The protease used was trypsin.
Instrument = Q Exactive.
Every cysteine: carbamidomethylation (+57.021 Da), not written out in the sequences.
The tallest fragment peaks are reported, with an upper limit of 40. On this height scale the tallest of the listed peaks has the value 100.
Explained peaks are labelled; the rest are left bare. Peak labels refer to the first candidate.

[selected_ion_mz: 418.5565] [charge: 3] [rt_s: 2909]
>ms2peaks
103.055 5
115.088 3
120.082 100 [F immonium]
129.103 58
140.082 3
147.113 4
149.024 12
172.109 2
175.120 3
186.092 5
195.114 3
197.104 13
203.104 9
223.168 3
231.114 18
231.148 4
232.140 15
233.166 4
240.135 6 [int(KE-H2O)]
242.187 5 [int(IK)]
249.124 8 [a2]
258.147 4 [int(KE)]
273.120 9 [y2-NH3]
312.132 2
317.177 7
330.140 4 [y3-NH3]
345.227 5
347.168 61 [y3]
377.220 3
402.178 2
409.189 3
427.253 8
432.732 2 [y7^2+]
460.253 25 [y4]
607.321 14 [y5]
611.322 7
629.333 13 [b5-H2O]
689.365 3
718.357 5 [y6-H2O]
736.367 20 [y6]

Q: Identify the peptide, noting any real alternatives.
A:
1) EFIKEFIGRD [0.99]

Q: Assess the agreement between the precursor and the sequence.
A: The calculated m/z comes out at 418.5557, for an error of +2.0 ppm.

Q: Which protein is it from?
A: Signal recognition particle-docking protein FtsY (ftsY, A0A0B7GXF9, Treponema phagedenis), residues 283 to 292.